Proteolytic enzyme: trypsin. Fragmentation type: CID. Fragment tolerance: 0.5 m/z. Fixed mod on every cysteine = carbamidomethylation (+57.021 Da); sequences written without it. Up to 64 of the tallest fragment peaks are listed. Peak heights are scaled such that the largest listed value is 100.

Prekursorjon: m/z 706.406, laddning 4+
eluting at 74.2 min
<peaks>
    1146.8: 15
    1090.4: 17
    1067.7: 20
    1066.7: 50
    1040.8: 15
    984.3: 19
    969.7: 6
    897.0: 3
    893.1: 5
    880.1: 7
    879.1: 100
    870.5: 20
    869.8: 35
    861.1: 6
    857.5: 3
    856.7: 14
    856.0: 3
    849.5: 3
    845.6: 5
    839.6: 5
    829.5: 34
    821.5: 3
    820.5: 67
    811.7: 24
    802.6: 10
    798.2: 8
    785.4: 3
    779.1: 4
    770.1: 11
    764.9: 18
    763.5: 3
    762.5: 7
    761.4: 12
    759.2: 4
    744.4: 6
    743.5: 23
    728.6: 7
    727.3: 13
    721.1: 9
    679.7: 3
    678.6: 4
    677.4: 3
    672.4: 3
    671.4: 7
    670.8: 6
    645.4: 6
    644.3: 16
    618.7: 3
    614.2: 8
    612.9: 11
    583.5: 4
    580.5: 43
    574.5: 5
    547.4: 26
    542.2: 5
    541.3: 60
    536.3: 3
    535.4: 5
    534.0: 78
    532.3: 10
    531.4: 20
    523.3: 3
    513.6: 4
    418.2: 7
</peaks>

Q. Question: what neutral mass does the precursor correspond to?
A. (m/z − 1.00728) × 4 = 2821.595 Da.

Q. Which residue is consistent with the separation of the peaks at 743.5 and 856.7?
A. Here the gap is 113.2, a match for leucine or isoleucine (L/I) with its residue mass of 113.1.

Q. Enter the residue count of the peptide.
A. Its length is 26 residues.

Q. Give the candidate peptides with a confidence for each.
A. KAIIDHISDSFLDTTVPLLVLIEAAK (99%)

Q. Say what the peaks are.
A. 418.2 [y4]; 523.3 [b5-H2O]; 531.4 [y5]; 534.0 [y10++]; 541.3 [b5]; 542.2 [b5 isotope]; 644.3 [y6]; 645.4 [y6 isotope]; 727.3 [b20+++]; 728.6 [b13++]; 743.5 [y7]; 744.4 [y7 isotope]; 761.4 [y21+++]; 764.9 [b21+++]; 770.1 [b14-H2O++]; 779.1 [b14++]; 802.6 [b22+++]; 820.5 [b15-H2O++]; 829.5 [b15++]; 856.7 [y8]; 857.5 [y8 isotope]; 879.1 [b16++]; 969.7 [y9]; 984.3 [b18++]; 1040.8 [b19++]; 1066.7 [y10]; 1067.7 [y10 isotope]; 1090.4 [b20++]; 1146.8 [b21++]

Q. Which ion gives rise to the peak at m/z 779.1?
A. The annotation at m/z 779.1 is b14++, which stands for the first 14 residues (KAIIDHISDSFLDT), charge 2+.

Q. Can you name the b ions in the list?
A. b5, b13, b14, b15, b16, b18, b19, b20, b21 and b22.

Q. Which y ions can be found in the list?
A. y4, y5, y6, y7, y8, y9, y10 and y21.

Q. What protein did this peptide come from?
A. Catenin alpha-3 (Ctnna3, Q65CL1, Mus musculus), residues 379 to 404; number of other genes with the same peptide: 1.